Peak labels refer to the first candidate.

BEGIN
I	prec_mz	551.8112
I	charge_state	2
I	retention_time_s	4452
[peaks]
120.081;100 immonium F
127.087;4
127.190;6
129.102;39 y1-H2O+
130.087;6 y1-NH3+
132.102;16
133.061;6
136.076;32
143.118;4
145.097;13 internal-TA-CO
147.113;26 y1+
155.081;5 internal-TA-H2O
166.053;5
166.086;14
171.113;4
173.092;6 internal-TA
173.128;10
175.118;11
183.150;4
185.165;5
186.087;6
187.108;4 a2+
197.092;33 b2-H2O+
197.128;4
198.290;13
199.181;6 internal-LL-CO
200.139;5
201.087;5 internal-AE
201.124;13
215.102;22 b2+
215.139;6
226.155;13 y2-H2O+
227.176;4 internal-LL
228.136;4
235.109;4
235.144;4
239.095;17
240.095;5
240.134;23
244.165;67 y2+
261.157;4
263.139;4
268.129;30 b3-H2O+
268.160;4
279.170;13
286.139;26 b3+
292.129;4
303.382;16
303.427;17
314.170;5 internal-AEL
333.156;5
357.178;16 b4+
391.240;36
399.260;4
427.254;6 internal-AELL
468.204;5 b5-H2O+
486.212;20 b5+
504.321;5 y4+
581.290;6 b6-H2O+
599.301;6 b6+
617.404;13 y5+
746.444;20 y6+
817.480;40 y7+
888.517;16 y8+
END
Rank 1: (ac)-ATAAELLFPK (99%)
Modifications: acetylation on the N-terminus | Formula: C52H83N11O15 | Monoisotopic mass: 1101.6070 Da | Precursor error: +0.8 ppm | Share of listed intensity explained: 63% | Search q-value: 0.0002

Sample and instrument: The enzyme used for digestion was trypsin. The spectra were recorded with HCD fragmentation.